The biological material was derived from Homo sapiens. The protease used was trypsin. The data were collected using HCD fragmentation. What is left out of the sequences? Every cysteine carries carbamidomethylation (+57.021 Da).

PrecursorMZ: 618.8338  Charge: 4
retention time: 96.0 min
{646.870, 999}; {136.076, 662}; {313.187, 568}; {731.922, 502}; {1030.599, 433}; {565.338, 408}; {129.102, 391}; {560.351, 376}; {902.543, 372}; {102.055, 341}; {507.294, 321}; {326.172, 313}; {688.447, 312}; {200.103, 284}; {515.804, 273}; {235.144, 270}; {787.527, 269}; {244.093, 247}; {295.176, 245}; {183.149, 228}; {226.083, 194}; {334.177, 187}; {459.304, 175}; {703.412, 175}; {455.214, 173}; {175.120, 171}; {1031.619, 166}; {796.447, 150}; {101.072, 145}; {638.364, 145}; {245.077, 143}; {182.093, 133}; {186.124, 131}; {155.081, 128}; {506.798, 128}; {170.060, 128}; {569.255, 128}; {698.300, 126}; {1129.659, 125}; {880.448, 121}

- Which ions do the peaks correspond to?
  y_1 +R 175.120; y_4 +GKV 459.304; y_5 +T 560.351; y_6 +K 688.447; y_8 +DV 902.543; y_9 +Q 1030.599; y_9++ 515.804; y_10 +V 1129.659; y_10++ 565.338; y_11++ +Y 646.870; y_12++ +I 703.412; y_13++ +G 731.922; y_14++ +E 796.447; b_2 +QA 200.103; b_3 +I 313.187; y_9-H2O++ 506.798; y_9-NH3++ 507.294; b_2-H2O 182.093; b_3-H2O 295.176; a_1 101.072; internal GK 186.124; internal EN-H2O 226.083; internal EN 244.093; internal DE 245.077; internal PLD 326.172; internal GIY 334.177; internal PLDE 455.214; internal PLDEN 569.255; internal PLDENE 698.300; immonium E 102.055; immonium Y 136.076

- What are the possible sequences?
  QAIPLDENEGIYVQDVKTGKVR
Confidence: firm, 99%
Close rivals: none found

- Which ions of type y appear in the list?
  y1, y4, y5, y6, y8, y9, y10, y11, y12, y13 and y14.

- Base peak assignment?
  m/z 646.870 corresponds to y_11++, i.e. the last 11 residues (YVQDVKTGKVR), charge 2+.

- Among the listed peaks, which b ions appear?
  b2 and b3.